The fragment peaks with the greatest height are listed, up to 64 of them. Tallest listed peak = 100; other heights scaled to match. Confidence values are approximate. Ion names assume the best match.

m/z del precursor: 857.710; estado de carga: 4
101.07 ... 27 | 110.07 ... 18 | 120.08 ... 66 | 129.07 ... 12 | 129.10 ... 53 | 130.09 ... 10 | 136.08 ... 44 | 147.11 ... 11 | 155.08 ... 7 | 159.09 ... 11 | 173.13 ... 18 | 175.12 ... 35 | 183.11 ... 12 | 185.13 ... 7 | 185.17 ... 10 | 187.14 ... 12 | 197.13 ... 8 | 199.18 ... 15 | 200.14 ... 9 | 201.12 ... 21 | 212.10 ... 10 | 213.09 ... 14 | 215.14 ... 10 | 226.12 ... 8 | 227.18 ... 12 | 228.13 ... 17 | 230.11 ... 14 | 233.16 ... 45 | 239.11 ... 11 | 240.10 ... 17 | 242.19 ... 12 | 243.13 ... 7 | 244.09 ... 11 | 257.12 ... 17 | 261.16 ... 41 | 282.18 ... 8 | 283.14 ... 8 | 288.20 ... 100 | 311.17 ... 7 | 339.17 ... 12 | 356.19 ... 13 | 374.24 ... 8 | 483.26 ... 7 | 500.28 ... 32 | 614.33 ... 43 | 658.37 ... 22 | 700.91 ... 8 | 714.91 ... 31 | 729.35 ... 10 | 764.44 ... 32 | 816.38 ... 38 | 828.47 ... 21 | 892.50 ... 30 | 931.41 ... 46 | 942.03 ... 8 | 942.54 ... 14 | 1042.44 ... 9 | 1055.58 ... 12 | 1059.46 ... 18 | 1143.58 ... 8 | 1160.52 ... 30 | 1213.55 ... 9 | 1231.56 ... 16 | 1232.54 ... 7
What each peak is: imm(Q) (101.07) | imm(F) (120.08) | internal LS-CO (173.13) | y1 (175.12) | internal LS-H2O (183.11) | internal LA (185.13) | internal VQ-CO (200.14) | internal LS (201.12) | internal NP (212.10) | internal PD (213.09) | internal EL-CO (215.14) | internal VQ (228.13) | internal TQ (230.11) | a2 (233.16) | internal LK (242.19) | internal EL (243.13) | internal QD (244.09) | internal QQ (257.12) | b2 (261.16) | y2 (288.20) | internal VQQ (356.19) | b3 (374.24) | y4-NH3 (483.26) | y4 (500.28) | y5 (614.33) | b11++ (658.37) | b12++ (714.91) | y6 (729.35) | b13++ (764.44) | y7 (816.38) | b14++ (828.47) | b15++ (892.50) | y8 (931.41) | b16++ (942.03) | b16++ 13C (942.54) | y9-NH3 (1042.44) | y9 (1059.46) | y10 (1160.52) | y11-H2O (1213.55) | y11 (1231.56)
Match: LFLKKPTETQELVQQVLSLATQDSDNPDLR at M+1 (fairly confident, 90%)
Theoretical neutral mass: 3425.8042 Da
Matched intensity: 74%
Bonds covered: 18 of 29
Measured neutral mass: 3426.811 Da (M+1 peak)

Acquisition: Sample source (organism): Homo sapiens. Sample details: material: primary fibroblasts; treatment: untreated control; extract: cytoplasmic fraction; method: LC-MS/MS data-dependent, Q Exactive, label-free. The proteins had been digested by trypsin. Spectra were acquired by HCD fragmentation.